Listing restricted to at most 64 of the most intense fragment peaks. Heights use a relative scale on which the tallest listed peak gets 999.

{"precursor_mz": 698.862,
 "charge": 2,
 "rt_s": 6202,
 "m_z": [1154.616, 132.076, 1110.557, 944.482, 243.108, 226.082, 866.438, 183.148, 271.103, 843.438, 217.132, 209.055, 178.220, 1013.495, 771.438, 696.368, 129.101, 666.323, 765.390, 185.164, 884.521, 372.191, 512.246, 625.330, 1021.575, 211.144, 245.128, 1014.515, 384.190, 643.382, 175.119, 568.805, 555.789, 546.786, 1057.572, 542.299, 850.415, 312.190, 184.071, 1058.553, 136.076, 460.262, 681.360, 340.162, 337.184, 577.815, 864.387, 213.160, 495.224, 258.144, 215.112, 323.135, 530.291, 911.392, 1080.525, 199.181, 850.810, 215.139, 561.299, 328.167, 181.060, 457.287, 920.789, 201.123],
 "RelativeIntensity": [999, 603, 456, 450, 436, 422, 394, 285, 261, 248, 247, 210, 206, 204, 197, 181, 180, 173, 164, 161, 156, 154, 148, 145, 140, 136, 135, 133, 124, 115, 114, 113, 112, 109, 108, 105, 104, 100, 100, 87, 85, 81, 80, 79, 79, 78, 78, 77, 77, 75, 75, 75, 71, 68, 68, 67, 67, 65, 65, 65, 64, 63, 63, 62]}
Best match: NQPLTFALQLHD
Estimated confidence: confident, 99%
Mods: none
Elemental formula: C63H97N17O19
Theoretical neutral mass: 1395.7147 Da
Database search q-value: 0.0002
From protein: Melanocyte protein PMEL (PMEL, P40967)
Residues: 235-246
Organism: Homo sapiens
Peptide ends: one end was not made by the enzyme
Residues the ladder does not order: N1-Q2, H11-D12
What each peak is: a2 (215.112), b2-NH3 (226.082), b2 (243.108), y2 (271.103), internal PLT (312.190), b3-NH3 (323.135), b3 (340.162), y3 (384.190), y4-NH3 (495.224), y4 (512.246), y10-H2O^2+ (568.805), y10^2+ (577.815), y5 (625.330), internal PLTFAL (643.382), y6 (696.368), y7 (843.438), y8 (944.482), y9 (1057.572), y10 (1154.616)

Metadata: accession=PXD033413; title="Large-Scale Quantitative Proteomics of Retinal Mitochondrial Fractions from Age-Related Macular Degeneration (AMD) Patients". Species: Homo sapiens. Sample details: material: retinal pigment epithelium, organelle-enriched fraction; clinical group: early AMD (Minnesota Grading System stage 2). Proteolysis: trypsin. Data acquired on Orbitrap Fusion Lumos.